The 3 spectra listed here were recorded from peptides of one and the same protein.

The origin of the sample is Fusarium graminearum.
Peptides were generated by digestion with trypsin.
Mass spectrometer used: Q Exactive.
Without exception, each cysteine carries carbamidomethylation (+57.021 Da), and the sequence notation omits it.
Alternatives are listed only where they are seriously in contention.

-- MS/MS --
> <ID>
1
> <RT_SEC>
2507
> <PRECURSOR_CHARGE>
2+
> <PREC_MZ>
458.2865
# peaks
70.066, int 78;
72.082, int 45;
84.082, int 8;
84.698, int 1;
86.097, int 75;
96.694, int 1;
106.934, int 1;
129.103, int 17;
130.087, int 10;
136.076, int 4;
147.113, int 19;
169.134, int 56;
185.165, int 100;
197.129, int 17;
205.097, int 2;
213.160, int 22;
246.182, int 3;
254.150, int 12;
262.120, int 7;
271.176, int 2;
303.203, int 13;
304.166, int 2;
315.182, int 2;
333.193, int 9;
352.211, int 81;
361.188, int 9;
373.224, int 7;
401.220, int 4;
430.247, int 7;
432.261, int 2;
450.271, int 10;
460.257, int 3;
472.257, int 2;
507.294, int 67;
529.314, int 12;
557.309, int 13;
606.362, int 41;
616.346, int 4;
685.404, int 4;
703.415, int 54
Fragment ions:
a2: 185.165
y7 2+: 352.211
imm. P: 70.066
imm. L/I: 86.097
y5: 507.294
int. VP-CO: 169.134
y7: 703.415
imm. V: 72.082
y6: 606.362
b2: 213.160
y1: 147.113
int. VP: 197.129
y1-H2O: 129.103
int. PVGFGV: 557.309
y3: 303.203
y5 2+: 254.150
y4: 450.271
y1-NH3: 130.087
int. VGFG: 361.188
imm. K-NH3: 84.082
int. GFG: 262.120
int. PVGF: 401.220
y2: 246.182
int. GF: 205.097
y4-H2O: 432.261
int. VGF: 304.166
Shortlist:
- LVPVGFGVK - 0.99

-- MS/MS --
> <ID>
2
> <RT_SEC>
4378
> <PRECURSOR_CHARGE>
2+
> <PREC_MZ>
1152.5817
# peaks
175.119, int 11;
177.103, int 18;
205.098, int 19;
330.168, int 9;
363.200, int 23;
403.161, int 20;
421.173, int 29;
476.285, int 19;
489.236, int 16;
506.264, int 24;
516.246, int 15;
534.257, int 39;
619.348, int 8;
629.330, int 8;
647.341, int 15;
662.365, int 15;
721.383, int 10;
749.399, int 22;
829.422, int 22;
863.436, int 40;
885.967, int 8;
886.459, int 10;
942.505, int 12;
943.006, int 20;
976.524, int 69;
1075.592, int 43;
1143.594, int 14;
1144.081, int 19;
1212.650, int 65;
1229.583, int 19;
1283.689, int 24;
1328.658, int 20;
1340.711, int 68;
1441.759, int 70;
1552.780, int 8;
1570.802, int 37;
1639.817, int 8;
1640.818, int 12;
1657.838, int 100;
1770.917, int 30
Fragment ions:
y15: 1657.838
y8: 976.524
y12: 1340.711
y10: 1212.650
y9: 1075.592
y7: 863.436
b5: 534.257
y14: 1570.802
y16: 1770.917
b4: 421.173
y11: 1283.689
a5: 506.264
y3: 363.200
y15 2+: 829.422
y6: 749.399
b4-H2O: 403.161
b13: 1328.658
y17 2+ M+1: 943.006
parent-NH3 2+: 1144.081
b12: 1229.583
b2: 205.098
y4: 476.285
a2: 177.103
b6: 647.341
b5-H2O: 516.246
y5: 662.365
y17 2+: 942.505
y15-NH3: 1640.818
y1: 175.119
int. TDL: 330.168
y15-H2O: 1639.817
y14-H2O: 1552.780
b6-H2O: 629.330
y16 2+: 885.967
a6: 619.348
Shortlist:
- GFTDLLSETGAHVLNSWLSTR - 0.99

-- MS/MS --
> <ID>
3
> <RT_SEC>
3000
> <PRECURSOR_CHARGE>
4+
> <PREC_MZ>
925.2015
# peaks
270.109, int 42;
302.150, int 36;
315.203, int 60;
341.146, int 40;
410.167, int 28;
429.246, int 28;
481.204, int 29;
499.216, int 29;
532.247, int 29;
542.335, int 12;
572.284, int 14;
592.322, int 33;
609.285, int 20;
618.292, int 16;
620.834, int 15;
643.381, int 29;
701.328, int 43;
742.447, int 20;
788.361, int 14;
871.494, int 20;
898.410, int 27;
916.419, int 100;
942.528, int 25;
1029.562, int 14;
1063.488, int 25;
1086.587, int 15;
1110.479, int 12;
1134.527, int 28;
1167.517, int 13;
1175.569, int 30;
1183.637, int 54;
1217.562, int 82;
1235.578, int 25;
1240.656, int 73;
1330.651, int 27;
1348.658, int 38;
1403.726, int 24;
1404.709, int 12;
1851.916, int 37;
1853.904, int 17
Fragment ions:
b8: 916.419
b11-H2O: 1217.562
y13: 1240.656
y3: 315.203
y12: 1183.637
b6: 701.328
int. PGD: 270.109
int. PGDA: 341.146
b12: 1348.658
y18: 1851.916
y12 2+: 592.322
y24 2+: 1175.569
y6: 643.381
int. PGDASA: 499.216
b9 2+: 532.247
y4: 429.246
b10: 1134.527
b8-H2O: 898.410
b12-H2O: 1330.651
y9: 942.528
b11: 1235.578
b9: 1063.488
y14: 1403.726
y8: 871.494
b11-H2O 2+: 609.285
y7: 742.447
b11 2+: 618.292
y11: 1086.587
y13 2+: 620.834
b5: 572.284
b7: 788.361
y10: 1029.562
y5: 542.335
Shortlist:
- HIASYESQFATLPGDASAPYSTYGPGSAEVTLNPAK - 0.99

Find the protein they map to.
Elongation factor 1-beta (FUG_LOCUS257877, A0A2H3FTD3, Gibberella zeae).

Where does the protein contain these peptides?
GFTDLLSETGAHVLNSWLSTR (2-22), HIASYESQFATLPGDASAPYSTYGPGSAEVTLNPAK (59-94), LVPVGFGVK (186-194).

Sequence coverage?
Coverage = 66/234 residues = 28%.